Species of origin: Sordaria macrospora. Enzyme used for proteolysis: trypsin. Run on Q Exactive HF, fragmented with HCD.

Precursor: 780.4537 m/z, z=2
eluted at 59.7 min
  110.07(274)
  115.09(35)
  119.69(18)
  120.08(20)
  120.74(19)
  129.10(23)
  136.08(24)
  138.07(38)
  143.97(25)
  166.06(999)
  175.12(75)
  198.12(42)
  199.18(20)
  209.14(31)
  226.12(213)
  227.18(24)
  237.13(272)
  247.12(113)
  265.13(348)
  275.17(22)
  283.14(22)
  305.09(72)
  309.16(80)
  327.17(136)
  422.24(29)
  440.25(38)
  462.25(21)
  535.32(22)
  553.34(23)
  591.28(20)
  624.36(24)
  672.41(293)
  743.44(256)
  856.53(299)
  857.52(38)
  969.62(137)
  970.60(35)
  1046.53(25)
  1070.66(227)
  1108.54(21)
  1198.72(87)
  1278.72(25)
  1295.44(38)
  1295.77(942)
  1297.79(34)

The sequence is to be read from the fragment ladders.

The precursor at m/z 780.4537 with charge 2+ has a neutral mass of 1558.893 Da.

Stepping through the y ions from the C-terminus, beginning from water plus a proton (19.018):
y1 175.12: +156.10 = R
y 672.41: +497.29 = a gap that this step does not resolve
y 743.44: +71.03 = A
y 856.53: +113.09 = L/I
y 969.62: +113.09 = L/I
y 1070.66: +101.04 = T
y 1198.72: +128.06 = Q
y 1295.77: +97.05 = P
The whole peptide (MH+) lies 264.13 above the last y ion, matching a gap consistent with T + Y

Reading the b ions from the N-terminus, with a proton (1.007) as the start:
b1 166.06: +165.05 = H with the terminal +27.99
b2 265.13: +99.07 = V
b 591.28: +326.15 = a gap that this step does not resolve

Reading, N- to C-terminus: [Formyl]-HVPQTLLA<gap 497.29>R (unresolved stretches are given as masses). L is written for L/I.

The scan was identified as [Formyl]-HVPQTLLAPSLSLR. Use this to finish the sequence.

497.29: PSLSL, 497.285 by calculation
The whole peptide comes to 1558.883 Da, against 1558.893 measured.

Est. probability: 90%
Peak labels: 110.07 is imm(H), 138.07 is a1, 166.06 is b1, 175.12 is y1, 198.12 is internal PQ-CO, 199.18 is internal LL-CO, 226.12 is internal PQ, 227.18 is internal LL, 237.13 is a2, 247.12 is b2-H2O, 265.13 is b2, 309.16 is internal PQT-H2O, 327.17 is internal PQT, 440.25 is internal PQTL, 553.34 is internal PQTLL, 591.28 is b5, 672.41 is y6, 743.44 is y7, 856.53 is y8, 969.62 is y9, 1070.66 is y10, 1198.72 is y11, 1295.77 is y12